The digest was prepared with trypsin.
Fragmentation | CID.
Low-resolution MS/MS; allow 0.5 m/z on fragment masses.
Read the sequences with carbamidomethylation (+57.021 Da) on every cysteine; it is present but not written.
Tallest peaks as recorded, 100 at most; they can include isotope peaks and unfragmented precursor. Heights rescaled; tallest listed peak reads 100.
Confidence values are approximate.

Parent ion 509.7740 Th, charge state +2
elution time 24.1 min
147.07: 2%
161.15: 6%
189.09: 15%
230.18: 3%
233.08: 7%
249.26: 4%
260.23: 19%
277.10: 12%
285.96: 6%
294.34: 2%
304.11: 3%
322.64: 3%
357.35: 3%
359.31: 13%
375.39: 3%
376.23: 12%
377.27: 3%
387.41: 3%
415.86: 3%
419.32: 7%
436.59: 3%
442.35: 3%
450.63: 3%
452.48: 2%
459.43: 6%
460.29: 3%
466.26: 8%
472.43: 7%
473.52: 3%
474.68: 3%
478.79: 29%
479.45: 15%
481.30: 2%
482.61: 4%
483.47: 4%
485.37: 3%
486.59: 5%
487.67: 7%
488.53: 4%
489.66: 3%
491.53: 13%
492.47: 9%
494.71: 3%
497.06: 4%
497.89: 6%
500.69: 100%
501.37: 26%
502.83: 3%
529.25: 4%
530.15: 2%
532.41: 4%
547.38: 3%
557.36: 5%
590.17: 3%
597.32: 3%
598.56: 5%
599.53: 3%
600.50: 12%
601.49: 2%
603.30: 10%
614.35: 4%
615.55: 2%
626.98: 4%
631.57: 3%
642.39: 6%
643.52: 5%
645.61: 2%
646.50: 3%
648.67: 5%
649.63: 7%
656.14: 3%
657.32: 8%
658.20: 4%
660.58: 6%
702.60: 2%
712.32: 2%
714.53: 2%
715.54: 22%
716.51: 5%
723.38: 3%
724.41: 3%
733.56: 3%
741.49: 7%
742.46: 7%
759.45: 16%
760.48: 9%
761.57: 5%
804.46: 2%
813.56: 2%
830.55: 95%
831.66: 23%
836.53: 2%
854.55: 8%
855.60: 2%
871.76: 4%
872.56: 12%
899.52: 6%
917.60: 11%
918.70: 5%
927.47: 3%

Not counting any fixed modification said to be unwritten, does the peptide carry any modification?
No, none to report.

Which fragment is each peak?
m/z 161.15: a2
m/z 189.09: b2
m/z 260.23: y2
m/z 304.11: b3
m/z 359.31: y3
m/z 419.32: b4
m/z 472.43: y4
m/z 473.52: y4 M+1
m/z 500.69: precursor-H2O²⁺
m/z 529.25: b5-H2O
m/z 600.50: y5
m/z 601.49: y5 M+1
m/z 642.39: b6-H2O
m/z 715.54: y6
m/z 716.51: y6 M+1
m/z 741.49: b7-H2O
m/z 759.45: b7
m/z 760.48: b7 M+1
m/z 813.56: y7-NH3
m/z 830.55: y7
m/z 831.66: y7 M+1
m/z 854.55: b8-H2O
m/z 855.60: b8-H2O M+1
m/z 872.56: b8
m/z 899.52: y8-H2O
m/z 917.60: y8
m/z 918.70: y8 M+1

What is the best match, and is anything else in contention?
TSDDQLVLK
Probability correct: 0.99

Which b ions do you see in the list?
b2, b3, b4, b7 and b8.

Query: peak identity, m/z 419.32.
The m/z 419.32 peak is b4, meaning the first 4 residues (TSDD), charge 1+.